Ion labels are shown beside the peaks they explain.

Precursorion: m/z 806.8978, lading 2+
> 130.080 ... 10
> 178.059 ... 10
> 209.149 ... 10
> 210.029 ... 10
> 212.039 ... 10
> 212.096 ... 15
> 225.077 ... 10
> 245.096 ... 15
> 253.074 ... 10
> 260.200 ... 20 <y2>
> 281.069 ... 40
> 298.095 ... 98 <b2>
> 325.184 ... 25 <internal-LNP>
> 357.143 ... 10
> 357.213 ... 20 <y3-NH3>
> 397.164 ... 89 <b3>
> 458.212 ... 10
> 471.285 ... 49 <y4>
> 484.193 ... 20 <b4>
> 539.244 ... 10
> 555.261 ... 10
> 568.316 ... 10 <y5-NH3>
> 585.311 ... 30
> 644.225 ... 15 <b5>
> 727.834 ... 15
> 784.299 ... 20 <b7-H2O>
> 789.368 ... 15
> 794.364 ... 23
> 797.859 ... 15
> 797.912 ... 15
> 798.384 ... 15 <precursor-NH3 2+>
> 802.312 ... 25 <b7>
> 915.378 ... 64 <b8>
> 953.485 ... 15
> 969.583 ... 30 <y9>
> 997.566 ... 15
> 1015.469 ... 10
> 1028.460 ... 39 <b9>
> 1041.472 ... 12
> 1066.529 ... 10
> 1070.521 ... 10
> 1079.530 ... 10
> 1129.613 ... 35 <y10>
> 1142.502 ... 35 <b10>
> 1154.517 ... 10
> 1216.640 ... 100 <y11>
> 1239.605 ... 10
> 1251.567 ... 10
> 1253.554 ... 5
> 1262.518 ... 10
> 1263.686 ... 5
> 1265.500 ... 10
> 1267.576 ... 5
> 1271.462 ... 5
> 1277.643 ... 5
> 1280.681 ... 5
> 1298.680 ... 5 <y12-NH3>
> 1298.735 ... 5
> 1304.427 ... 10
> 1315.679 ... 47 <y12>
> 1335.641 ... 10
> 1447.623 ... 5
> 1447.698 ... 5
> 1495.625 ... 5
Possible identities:
  C[+57.0215]HVSC[+57.0215]SALLNPNLK, probability 99%
Modifications: carbamidomethylation on C1 and carbamidomethylation on C5 | Share of listed intensity explained: 61% | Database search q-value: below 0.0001 | Source protein: Lysozyme like 4 (LYZL4, A0A8D1GZ77) | Species: Sus scrofa | Observed mass: 1611.781 Da | Order taken from the database: C1-H2, S6-A7, P11-N12, L13-K14

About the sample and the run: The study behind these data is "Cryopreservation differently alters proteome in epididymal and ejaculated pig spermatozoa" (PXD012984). Sample from Sus scrofa domesticus. Sample conditions: material: spermatozoa. The protein sample was treated with trypsin for digestion. MS/MS acquired on TripleTOF 5600.